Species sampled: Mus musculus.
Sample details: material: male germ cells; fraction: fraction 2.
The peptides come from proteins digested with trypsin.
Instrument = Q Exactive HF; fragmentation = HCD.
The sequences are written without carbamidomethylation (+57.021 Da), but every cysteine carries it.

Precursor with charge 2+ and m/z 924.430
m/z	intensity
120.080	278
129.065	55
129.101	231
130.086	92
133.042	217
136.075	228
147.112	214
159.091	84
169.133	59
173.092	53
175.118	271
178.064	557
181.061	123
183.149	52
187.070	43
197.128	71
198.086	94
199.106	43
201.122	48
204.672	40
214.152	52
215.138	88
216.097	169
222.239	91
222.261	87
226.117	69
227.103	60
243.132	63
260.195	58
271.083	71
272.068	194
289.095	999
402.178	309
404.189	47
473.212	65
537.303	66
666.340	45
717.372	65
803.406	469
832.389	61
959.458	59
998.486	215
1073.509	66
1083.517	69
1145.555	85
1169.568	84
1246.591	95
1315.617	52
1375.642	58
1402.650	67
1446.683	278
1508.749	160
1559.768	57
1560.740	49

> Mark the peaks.
120.080	imm F
129.101	y1-H2O
130.086	y1-NH3
133.042	a1
136.075	imm Y
147.112	y1
260.195	y2
271.083	b2-H2O
272.068	b2-NH3
289.095	b2
402.178	b3
473.212	b4
537.303	y4
666.340	y5
998.486	y8
1145.555	y9
1246.591	y10
1375.642	y11
1446.683	y12
1559.768	y13

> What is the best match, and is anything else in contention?
CQIAETFGFQENYIK [firm]

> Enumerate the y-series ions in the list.
y1, y2, y4, y5, y8, y9, y10, y11, y12 and y13.

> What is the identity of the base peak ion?
Assignment for m/z 289.095: b2, i.e. the first 2 residues (CQ), charge 1+.